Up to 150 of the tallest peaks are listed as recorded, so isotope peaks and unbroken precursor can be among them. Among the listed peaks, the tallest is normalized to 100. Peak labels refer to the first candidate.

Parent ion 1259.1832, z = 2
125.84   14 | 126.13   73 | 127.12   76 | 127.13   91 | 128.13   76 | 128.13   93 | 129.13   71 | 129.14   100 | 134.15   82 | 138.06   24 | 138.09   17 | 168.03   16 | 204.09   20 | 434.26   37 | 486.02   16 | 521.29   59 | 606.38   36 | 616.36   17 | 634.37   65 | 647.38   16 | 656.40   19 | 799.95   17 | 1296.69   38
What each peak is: 656.40 y6, 1296.69 y14, 434.26 b1 +[TMTpro]-E, 521.29 b2 +S, 634.37 b3 +L, 616.36 b3-H2O, 606.38 a3, 126.13 reporter ion, 127.12 reporter ion, 127.13 reporter ion, 128.13 reporter ion, 128.13 reporter ion, 129.13 reporter ion, 129.14 reporter ion, 134.15 reporter ion
Plausible peptides:
- [TMTpro]-ESLPTFLEGGPSSPSATGLPLR | 0.60
Precursor neutral mass: 2516.352 Da

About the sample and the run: Sample species: Mus musculus. Experimental condition: material: medial prefrontal cortex. Proteins were digested with trypsin. Spectra from Orbitrap Fusion Lumos.